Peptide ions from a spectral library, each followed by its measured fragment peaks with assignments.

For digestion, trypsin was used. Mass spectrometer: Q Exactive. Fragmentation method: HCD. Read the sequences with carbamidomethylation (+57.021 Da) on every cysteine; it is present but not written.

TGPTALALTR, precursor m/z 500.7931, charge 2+
129.102:27,
130.086:14,
136.076:45,
147.113:19,
165.055:14,
171.113:18 "internal PT-28",
175.119:22 "y1",
181.110:17,
182.081:27,
199.108:15 "internal PT",
209.103:46,
218.150:17,
290.161:16,
308.171:19,
312.155:29,
364.227:18 "y7-18^2",
383.226:14 "internal PTAL",
389.253:15 "y3",
407.241:15,
410.205:14 "b5-18",
421.758:64 "y8^2",
446.274:19,
460.287:58 "y4",
527.310:13,
541.791:14,
542.291:14,
560.278:22,
573.371:84 "y5",
591.327:14,
620.354:18,
628.366:53,
644.409:100 "y6",
656.353:12,
657.765:14,
722.387:24,
733.432:25,
745.457:65 "y7",
755.438:31,
766.424:12,
842.507:28 "y8"
Confidence in the match: 99%

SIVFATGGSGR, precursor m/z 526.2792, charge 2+
120.081:35 "immonium F",
129.102:15,
130.065:31,
130.086:4,
136.076:22,
147.113:8,
159.092:13,
170.060:8,
173.129:77 "a2",
175.119:15 "y1",
201.124:67 "b2",
219.150:17 "internal VF-28",
246.157:16,
247.145:9 "internal VF",
267.149:8,
300.192:22 "b3",
350.067:9,
357.186:9,
375.198:8,
394.093:10,
408.108:8,
433.216:29 "y5",
438.118:30,
446.236:4,
457.276:12,
483.154:9,
496.162:5,
534.264:49 "y6",
560.282:34,
587.293:7 "y7-18",
605.301:65 "y7",
659.346:8,
663.323:8,
687.860:9,
734.358:11 "y8-18",
752.369:100 "y8",
822.409:7,
833.424:4 "y9-18",
851.440:59 "y9",
1050.523:9
Confidence in the match: 99%